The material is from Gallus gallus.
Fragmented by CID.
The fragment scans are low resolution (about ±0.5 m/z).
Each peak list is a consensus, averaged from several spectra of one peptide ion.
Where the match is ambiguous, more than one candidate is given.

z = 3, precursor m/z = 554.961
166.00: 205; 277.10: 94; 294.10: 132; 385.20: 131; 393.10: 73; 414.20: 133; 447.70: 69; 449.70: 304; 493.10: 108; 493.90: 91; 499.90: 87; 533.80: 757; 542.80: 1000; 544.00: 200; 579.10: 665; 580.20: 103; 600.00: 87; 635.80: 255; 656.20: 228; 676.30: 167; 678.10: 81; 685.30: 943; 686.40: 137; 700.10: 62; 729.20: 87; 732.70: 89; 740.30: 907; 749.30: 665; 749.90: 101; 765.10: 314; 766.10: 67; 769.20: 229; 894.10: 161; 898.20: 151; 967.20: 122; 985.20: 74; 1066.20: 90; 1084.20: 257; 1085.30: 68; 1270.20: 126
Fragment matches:
m/z 294.10: y2 +FK
m/z 579.10: y4 +RE
m/z 678.10: y5 +V
m/z 765.10: y6 +S
m/z 447.70: y8²⁺ +GA
m/z 414.20: b8²⁺
m/z 898.20: b9 +A
m/z 449.70: b9²⁺
m/z 985.20: b10 +S
m/z 493.10: b10²⁺
m/z 1084.20: b11 +V
m/z 542.80: b11²⁺
m/z 685.30: b13²⁺ +RE
m/z 967.20: b10-H2O
m/z 533.80: b11-H2O²⁺
m/z 676.30: b13-H2O²⁺
m/z 749.90: b14-H2O²⁺
m/z 580.20: y4 13C
m/z 766.10: y6 13C
m/z 1085.30: b11 13C
Candidate peptides:
#1 EEIVIADGASVREFK [90%]
Mods: none; Explained intensity: 58%